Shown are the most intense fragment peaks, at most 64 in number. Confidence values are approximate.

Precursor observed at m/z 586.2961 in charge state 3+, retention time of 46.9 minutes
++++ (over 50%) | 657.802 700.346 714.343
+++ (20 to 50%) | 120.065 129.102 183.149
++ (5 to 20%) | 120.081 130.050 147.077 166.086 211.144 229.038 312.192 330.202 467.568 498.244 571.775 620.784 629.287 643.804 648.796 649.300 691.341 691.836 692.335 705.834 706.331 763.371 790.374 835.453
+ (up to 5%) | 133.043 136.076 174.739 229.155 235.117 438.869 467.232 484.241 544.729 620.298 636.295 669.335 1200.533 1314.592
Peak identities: y1 = 120.065; Imm-F = 120.081; Imm-C(cam) = 133.043; b2-NH3 = 211.144; y3-H2O = 312.192; y3 = 330.202; b8++ = 498.244; b9++ = 571.775; b10-NH3++ = 620.784; b10++ = 629.287; b11-H2O++ = 648.796; b11-NH3++ = 649.300; b11++ = 657.802; b12-NH3++ = 705.834; b12-NH3++ isotope = 706.331; b12++ = 714.343; b7 = 835.453; b11 = 1314.592
Ranking: {"KVANREHC[+57.0215]FDGIPIT": 0.99}
Calculated monoisotopic mass: 1755.8726 Da; Precursor error: -3.5 ppm; Intensity explained: 57%; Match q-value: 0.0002; Species: Homo sapiens; Stretches of unproven order: K1-H7, P13-I14

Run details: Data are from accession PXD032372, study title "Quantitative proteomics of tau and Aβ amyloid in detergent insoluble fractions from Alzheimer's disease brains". The specimen is from Homo sapiens. Sample details: material: frontal cortex; clinical group: Alzheimer's disease. The digesting enzyme was Lys-N. Tandem mass spectra were obtained on Orbitrap Eclipse by means of HCD fragmentation.